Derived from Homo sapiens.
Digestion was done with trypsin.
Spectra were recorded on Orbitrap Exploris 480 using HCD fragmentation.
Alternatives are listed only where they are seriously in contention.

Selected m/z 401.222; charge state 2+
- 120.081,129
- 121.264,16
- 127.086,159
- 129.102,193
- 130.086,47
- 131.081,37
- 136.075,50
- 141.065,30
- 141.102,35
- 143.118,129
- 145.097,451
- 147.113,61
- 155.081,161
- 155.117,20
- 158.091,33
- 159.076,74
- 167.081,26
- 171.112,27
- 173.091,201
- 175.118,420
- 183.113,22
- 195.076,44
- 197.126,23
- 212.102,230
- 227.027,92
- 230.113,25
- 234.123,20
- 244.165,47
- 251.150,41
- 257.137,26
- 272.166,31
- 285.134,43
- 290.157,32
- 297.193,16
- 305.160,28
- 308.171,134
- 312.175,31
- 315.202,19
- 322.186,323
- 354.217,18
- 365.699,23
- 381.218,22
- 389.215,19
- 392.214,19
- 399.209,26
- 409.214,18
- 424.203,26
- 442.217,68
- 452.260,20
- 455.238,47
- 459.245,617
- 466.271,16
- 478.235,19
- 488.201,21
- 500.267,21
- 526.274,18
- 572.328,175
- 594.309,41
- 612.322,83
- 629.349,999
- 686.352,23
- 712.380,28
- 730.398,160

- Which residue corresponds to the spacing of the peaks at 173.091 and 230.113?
  Delta = 57.022; match: glycine (G) (residue mass 57.021).

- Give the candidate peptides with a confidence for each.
  ATGLHFR, confident

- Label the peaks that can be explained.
  120.081 is immonium F, 131.081 is int. TG-CO, 141.065 is int. TG-H2O, 143.118 is int. GL-CO, 145.097 is a2+, 155.081 is b2-H2O+, 158.091 is y1-NH3+, 159.076 is int. TG, 171.112 is int. GL, 173.091 is b2+, 175.118 is y1+, 212.102 is b3-H2O+, 230.113 is b3+, 251.150 is int. LH, 257.137 is int. HF-CO, 285.134 is int. HF, 305.160 is y2-NH3+, 308.171 is int. GLH, 322.186 is y2+, 365.699 is y6++, 392.214 is precursor-H2O++, 442.217 is y3-NH3+, 455.238 is int. GLHF, 459.245 is y3+, 572.328 is y4+, 612.322 is y5-NH3+, 629.349 is y5+, 712.380 is y6-H2O+, 730.398 is y6+